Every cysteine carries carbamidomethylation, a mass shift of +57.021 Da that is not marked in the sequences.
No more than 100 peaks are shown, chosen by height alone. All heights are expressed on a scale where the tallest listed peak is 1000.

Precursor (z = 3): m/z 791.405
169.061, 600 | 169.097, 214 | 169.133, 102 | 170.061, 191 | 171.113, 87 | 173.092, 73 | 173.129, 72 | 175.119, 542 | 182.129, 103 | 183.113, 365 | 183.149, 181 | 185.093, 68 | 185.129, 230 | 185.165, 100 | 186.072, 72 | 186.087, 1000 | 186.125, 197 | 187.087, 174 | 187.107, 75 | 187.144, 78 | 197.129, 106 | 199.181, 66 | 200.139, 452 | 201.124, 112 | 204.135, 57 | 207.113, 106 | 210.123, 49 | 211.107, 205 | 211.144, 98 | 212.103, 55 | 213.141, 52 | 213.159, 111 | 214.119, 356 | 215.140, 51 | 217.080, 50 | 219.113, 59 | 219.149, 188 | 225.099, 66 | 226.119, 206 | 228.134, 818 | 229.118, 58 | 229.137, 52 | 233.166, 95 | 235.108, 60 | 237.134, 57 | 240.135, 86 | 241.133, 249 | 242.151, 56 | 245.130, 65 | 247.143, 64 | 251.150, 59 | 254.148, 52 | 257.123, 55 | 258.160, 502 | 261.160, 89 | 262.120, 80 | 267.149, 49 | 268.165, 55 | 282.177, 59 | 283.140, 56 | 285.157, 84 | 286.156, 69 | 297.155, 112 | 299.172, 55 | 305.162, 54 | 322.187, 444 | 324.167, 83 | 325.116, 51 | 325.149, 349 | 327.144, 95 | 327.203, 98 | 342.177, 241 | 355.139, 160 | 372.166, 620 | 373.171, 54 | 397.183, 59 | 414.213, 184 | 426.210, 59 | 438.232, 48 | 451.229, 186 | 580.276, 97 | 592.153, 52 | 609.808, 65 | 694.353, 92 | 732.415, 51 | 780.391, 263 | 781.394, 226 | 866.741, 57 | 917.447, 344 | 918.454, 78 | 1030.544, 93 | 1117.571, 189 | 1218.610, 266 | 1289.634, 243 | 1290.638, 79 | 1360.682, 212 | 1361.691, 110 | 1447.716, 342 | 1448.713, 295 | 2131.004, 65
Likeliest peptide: GQWVQVNLSAATSLHSLEEFR
Reliability: very high
PTMs: none
Molecular formula: C105H162N30O33
Monoisotopic mass: 2371.1921 Da
Measured neutral mass: 2371.193 Da
Order not shown by the fragments: G1-Q2, V4-L8, S13-L14, S16-L17
Assignments: 169.061 (b2-NH3), 175.119 (y1), 186.087 (b2), 226.119 (y3(2+)), 305.162 (y2-NH3), 322.187 (y2), 327.203 (VQV internal), 342.177 (QVN internal), 355.139 (b3-NH3), 372.166 (b3), 373.171 (b3 iso1), 414.213 (QWV internal), 451.229 (y3), 580.276 (y4), 609.808 (y10(2+)), 780.391 (y6), 781.394 (y6 iso1), 917.447 (y7), 918.454 (y7 iso1), 1117.571 (y9), 1218.610 (y10), 1360.682 (y12), 1361.691 (y12 iso1), 1447.716 (y13), 1448.713 (y13 iso1)

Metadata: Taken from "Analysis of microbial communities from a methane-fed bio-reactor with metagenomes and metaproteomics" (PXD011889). Microbial communities from a methane-fed bioreactor using selenate as the electron acceptor were studied to link community members to methane oxidation and selenate reduction. Metagenomes from biological replicates served as the protein database for metaproteomic detection of expressed proteins. Sample conditions: organism: bioreactor microbial community (Methylocystis, Pseudoxanthomonas, Meiothermus); treatment: methane with selenate as electron acceptor. Protease for the digest: trypsin. How were the spectra acquired? On Q Exactive Plus, using HCD.